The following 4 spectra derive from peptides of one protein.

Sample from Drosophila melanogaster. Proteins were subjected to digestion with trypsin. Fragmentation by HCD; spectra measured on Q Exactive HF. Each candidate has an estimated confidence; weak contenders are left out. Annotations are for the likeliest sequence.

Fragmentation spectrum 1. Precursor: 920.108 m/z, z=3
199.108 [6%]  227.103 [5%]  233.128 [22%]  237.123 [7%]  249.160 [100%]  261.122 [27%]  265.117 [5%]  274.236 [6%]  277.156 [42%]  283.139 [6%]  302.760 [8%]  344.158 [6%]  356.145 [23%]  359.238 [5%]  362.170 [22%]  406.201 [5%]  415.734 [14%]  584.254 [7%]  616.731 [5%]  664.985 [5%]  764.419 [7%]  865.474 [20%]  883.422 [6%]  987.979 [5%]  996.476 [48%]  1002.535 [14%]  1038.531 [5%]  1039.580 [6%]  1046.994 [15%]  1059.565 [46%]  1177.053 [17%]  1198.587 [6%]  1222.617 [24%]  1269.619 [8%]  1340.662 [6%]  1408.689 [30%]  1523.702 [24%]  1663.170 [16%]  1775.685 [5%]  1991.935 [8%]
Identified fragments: 199.108 is internal TP | 227.103 is internal EP | 233.128 is internal PY-CO | 237.123 is internal YT-CO | 249.160 is a2 | 261.122 is internal PY | 265.117 is internal YT | 277.156 is b2 | 344.158 is internal PYT-H2O | 356.145 is internal PEE | 359.238 is y3 | 362.170 is internal PYT | 406.201 is b3 | 584.254 is internal PEEID | 764.419 is y6 | 865.474 is y7 | 883.422 is y14++ | 987.979 is y16-NH3++ | 996.476 is y16++ | 1002.535 is y8 | 1046.994 is y17++ | 1059.565 is y9 | 1177.053 is y19++ | 1222.617 is y10 | 1408.689 is y11 | 1523.702 is y12 | 1991.935 is y16
Best hit: YLEPYTPEEIDWYGHTYLEAIR
Confidence in the match: 0.99

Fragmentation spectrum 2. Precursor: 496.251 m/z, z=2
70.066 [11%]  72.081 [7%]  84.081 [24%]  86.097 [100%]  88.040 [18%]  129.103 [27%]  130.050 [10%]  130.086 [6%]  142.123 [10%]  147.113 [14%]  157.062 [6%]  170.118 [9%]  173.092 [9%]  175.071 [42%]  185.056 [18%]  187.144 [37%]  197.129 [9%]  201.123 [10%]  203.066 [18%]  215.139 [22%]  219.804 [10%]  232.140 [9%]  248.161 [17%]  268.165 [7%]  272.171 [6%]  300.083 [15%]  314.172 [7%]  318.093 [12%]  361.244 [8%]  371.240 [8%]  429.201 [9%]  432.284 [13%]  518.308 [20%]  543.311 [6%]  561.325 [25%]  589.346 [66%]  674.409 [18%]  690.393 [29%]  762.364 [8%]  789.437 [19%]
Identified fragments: 84.081 is imm. K-NH3 | 86.097 is imm. L/I | 88.040 is a1 | 129.103 is y1-H2O | 130.086 is y1-NH3 | 147.113 is y1 | 175.071 is a2 | 185.056 is b2-H2O | 187.144 is internal LT-CO | 197.129 is internal LT-H2O | 203.066 is b2 | 215.139 is internal LT | 248.161 is y2 | 300.083 is b3-H2O | 314.172 is internal IEA | 318.093 is b3 | 361.244 is y3 | 429.201 is internal DIEA | 432.284 is y4 | 543.311 is y5-H2O | 561.325 is y5 | 674.409 is y6 | 789.437 is y7
Best hit: DSDIEALTK
Confidence in the match: 0.99

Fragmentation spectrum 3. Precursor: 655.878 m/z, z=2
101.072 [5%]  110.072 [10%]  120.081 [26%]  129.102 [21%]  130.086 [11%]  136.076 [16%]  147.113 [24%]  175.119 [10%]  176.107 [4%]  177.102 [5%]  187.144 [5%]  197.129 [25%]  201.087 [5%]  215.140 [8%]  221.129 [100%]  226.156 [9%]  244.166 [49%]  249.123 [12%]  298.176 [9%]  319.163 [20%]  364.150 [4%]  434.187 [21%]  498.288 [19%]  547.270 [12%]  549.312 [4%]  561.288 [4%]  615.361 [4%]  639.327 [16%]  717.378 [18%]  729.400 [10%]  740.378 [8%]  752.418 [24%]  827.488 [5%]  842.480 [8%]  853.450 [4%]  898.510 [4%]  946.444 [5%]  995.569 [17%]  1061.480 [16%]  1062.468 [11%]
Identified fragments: 110.072 is imm. H | 129.102 is y1-H2O | 130.086 is y1-NH3 | 136.076 is imm. Y | 147.113 is y1 | 187.144 is a2 | 197.129 is b2-H2O | 215.140 is b2 | 226.156 is y2-H2O | 244.166 is y2 | 298.176 is b3-H2O | 498.288 is y9++ | 639.327 is internal PAAVHY | 898.510 is y8 | 995.569 is y9
Best hit: LTTPAAVHYIPK
Confidence in the match: 0.99
Likely also present: TFDNDGLIDGDK [z=2] - 249.123 is b2 | 319.163 is y3 | 364.150 is b3 | 434.187 is y4 | 547.270 is y5 | 717.378 is y7 | 946.444 is y9 | 1061.480 is y10

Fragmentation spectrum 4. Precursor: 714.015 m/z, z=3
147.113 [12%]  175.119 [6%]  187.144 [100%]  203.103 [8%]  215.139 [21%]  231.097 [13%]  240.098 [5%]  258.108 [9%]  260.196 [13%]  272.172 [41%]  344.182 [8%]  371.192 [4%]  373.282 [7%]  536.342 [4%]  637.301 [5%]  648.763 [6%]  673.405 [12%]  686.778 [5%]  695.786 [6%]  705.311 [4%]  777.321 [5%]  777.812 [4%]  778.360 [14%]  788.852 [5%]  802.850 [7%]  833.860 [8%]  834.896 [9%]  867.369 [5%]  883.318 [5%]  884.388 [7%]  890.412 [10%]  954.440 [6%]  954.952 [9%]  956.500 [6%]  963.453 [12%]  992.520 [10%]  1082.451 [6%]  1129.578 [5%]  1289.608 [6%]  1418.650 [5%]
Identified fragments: 147.113 is y1 | 187.144 is y3++ | 215.139 is b2 | 240.098 is internal EQ-H2O | 258.108 is internal EQ | 260.196 is y2 | 344.182 is b3 | 371.192 is internal LEQ | 373.282 is y3 | 536.342 is y4 | 673.405 is y5 | 778.360 is y12++ | 802.850 is b13++ | 834.896 is y13++ | 884.388 is b14++ | 890.412 is y14-NH3++ | 954.440 is y15-H2O++ | 954.952 is y15-NH3++ | 963.453 is y15++ | 992.520 is y8 | 1129.578 is y9 | 1289.608 is y10 | 1418.650 is y11
Best hit: TLEQIHEC(cam)HGFDHYLLK
Confidence in the match: 0.99

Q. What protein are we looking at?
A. Large ribosomal subunit protein bL28m (mRpL28, Q9VMX0).

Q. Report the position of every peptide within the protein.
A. LTTPAAVHYIPK (42-53), TLEQIHECHGFDHYLLK (136-152), YLEPYTPEEIDWYGHTYLEAIR (198-219), DSDIEALTK (273-281).

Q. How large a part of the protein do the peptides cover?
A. Coverage = 60/302 residues = 20%.